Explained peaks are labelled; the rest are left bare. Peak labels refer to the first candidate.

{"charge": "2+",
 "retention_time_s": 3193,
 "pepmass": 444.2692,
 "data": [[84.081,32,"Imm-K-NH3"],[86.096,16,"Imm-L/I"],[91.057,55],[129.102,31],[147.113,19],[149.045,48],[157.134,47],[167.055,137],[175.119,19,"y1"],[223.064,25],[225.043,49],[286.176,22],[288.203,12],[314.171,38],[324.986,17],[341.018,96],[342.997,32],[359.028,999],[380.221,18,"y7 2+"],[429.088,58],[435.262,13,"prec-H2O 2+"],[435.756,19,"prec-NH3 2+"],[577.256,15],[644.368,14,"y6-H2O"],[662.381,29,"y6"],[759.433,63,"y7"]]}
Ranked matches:
1) KPSLLSSR: 90%
Modifications: none
Theoretical neutral mass: 886.5236 Da
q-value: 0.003

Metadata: Recorded for this sample: organism: Saccharomyces cerevisiae. The proteins had been digested by trypsin. The technique used to fragment the peptides was HCD.